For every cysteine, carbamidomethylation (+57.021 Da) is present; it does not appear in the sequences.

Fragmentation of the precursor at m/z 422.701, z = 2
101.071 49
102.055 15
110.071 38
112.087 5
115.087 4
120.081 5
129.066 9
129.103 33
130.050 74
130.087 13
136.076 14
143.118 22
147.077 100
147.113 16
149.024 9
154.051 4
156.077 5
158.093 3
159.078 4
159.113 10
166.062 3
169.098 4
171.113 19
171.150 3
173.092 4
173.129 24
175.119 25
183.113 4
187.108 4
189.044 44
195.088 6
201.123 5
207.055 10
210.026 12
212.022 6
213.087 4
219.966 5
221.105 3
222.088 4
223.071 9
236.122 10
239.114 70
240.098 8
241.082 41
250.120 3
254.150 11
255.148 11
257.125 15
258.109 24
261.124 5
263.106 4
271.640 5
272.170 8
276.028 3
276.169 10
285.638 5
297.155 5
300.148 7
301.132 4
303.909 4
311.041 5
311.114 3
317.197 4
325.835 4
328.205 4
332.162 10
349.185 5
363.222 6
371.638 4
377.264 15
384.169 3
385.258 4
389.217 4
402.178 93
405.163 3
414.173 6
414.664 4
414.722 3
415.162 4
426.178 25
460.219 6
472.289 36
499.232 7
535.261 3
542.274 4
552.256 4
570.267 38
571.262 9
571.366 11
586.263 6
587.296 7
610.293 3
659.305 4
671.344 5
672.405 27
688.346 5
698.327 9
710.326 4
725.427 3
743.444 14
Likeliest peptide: THYPAQQ
Reliability: 90%
Not ruled out: none
Elemental formula: C37H53N11O12
Cleavages seen: 5 of 6
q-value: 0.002
Species: Homo sapiens
Precursor neutral mass: 843.387 Da
Residues the ladder does not order: T1-H2
Identified fragments: 147.077 -> y1, 402.178 -> b3, 130.050 -> y1-NH3, 239.114 -> b2, 101.071 -> imm(Q), 110.071 -> imm(H), 570.267 -> b5, 258.109 -> y2-NH3, 257.125 -> y2-H2O, 136.076 -> imm(Y), 332.162 -> int YPA, 698.327 -> b6, 129.066 -> y1-H2O, 499.232 -> b4, 460.219 -> int YPAQ, 297.155 -> int PAQ, 285.638 -> b5(2+), 552.256 -> b5-H2O, 542.274 -> a5, 221.105 -> b2-H2O, 384.169 -> b3-H2O, 250.120 -> b4(2+)

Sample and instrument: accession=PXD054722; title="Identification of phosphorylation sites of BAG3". The analysed material came from Homo sapiens. The protein sample was treated with trypsin for digestion. Acquired on Q Exactive with HCD.